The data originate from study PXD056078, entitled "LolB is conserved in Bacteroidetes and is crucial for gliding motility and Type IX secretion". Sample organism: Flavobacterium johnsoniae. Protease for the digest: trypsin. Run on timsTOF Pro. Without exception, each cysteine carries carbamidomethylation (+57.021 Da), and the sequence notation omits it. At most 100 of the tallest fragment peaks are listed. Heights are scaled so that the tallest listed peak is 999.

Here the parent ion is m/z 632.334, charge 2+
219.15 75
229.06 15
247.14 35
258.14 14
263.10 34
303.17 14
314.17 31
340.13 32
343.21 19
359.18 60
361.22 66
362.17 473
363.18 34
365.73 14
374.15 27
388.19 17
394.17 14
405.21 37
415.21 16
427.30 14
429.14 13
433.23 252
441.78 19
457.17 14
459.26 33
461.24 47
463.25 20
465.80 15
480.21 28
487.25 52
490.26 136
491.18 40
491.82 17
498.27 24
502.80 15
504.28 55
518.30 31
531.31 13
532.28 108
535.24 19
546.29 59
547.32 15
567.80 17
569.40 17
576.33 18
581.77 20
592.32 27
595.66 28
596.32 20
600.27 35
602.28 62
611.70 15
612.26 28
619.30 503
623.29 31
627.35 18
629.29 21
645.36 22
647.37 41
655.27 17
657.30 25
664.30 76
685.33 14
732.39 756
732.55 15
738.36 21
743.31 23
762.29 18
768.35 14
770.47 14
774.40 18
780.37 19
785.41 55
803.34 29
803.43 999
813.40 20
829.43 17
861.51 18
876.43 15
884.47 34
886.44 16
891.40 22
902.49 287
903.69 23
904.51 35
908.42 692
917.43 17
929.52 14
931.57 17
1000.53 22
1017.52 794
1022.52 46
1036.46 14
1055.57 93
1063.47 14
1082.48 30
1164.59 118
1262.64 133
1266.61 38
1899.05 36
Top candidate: VFDVALEEVSR (0.99)
Theoretical neutral mass: 1262.6507 Da
Intensity explained: 61%
Protein match: DNA polymerase I (polA, A0A1J7CBA3)
Protein positions: 763-773
Protein's organism: Flavobacterium johnsoniae
Precursor neutral mass: 1262.653 Da
Marked peaks: 219.15: a2, 247.14: b2, 314.17: internal ALE, 343.21: y3-H2O, 361.22: y3, 362.17: b3, 461.24: b4, 490.26: y4, 504.28: a5, 532.28: b5, 602.28: y5-NH3, 619.30: y5, 627.35: b6-H2O, 645.36: b6, 732.39: y6, 774.40: b7, 785.41: y7-H2O, 803.43: y7, 902.49: y8, 1017.52: y9, 1164.59: y10